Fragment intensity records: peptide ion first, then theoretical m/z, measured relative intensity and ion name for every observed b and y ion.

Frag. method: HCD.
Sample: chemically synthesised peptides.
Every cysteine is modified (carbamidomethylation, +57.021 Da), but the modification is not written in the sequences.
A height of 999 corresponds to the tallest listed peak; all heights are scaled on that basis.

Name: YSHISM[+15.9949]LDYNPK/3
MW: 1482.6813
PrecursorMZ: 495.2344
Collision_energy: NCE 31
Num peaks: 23
147.113 70 y1
244.166 899 y2
251.103 100 b2
294.642 70 b5++
318.653 20 y5++
358.208 190 y3
368.160 130 b6++
388.162 270 b3
448.713 10 y7++
482.216 20 b8++
501.246 120 b4
521.272 679 y4
588.278 230 b5
617.300 30 y10++
636.299 999 y5
660.816 100 y11++
735.313 320 b6
749.383 470 y6
848.397 40 b7
896.418 20 y7
963.424 40 b8
983.450 60 y8
1096.534 30 y9

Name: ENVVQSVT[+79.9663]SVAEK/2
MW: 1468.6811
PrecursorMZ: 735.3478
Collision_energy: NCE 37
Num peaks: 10
147.113 140 y1
244.093 999 b2
276.155 50 y2
343.161 410 b3
347.193 290 y3
442.230 40 b4
446.261 90 y4
533.293 160 y5
900.407 110 y8
1127.534 60 y10

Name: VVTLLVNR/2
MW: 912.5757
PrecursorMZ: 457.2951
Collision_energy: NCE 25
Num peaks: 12
175.119 10 y1
199.144 290 b2
289.162 30 y2
300.192 80 b3
358.227 40 y6++
388.230 140 y3
413.276 20 b4
501.314 290 y4
526.360 10 b5
614.398 150 y5
715.446 999 y6
814.515 60 y7

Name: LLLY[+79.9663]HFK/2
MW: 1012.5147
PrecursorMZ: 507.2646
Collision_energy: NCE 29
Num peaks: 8
147.113 90 y1
227.175 220 b2
394.181 150 y5++
431.240 50 y3
450.723 220 y6++
674.270 230 y4
787.354 999 y5
900.438 210 y6